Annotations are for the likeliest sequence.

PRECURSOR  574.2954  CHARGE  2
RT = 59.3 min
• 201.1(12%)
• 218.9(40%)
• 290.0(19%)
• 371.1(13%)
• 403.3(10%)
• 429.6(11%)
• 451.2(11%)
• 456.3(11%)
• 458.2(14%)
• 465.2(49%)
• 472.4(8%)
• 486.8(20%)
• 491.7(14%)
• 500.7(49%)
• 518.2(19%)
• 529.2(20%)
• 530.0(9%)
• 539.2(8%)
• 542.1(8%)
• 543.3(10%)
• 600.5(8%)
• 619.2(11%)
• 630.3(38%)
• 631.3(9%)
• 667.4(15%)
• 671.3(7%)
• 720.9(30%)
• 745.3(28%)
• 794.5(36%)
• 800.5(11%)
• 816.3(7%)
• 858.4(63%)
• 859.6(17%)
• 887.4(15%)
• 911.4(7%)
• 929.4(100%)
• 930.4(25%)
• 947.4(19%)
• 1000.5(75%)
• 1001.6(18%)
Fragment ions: y2 +AE at 218.9, y3 +A at 290.0, y5 +DI at 518.2, y6 +T at 619.2, y9 +EKA at 947.4, b2 +SL at 201.1, b4 +EK at 458.2, b5 +A at 529.2, b6 +T at 630.3, b7 +D at 745.3, b8 +I at 858.4, b8++ at 429.6, b9 +A at 929.4, b10 +A at 1000.5, b10++ at 500.7, b9-H2O at 911.4, b9++ or y9-H2O++ at 465.2, b5 isotope at 530.0, b6 isotope at 631.3, b8 isotope at 859.6, b10 isotope at 1001.6
Best hit: SLEKATDIAAE
Confidence: 0.99
Alternative assignments: none found
Modifications: none
Formula: C48H82N12O20
Explained intensity: 70%
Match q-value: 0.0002
Species: Schizosaccharomyces pombe

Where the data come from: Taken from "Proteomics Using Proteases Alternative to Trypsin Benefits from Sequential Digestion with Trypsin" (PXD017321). The analysed material came from Schizosaccharomyces pombe OY26. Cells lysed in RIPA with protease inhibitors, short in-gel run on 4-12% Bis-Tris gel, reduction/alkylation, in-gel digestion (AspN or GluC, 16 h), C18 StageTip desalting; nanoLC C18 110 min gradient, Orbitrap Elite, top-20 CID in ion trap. Recorded for this sample: strain: oy26; material: whole cell lysate; extract: in-gel digest with GluC. Digestion: Glu-C. Which instrument and fragmentation? LTQ Orbitrap Elite and CID. The fragment scans are low resolution (about ±0.5 m/z).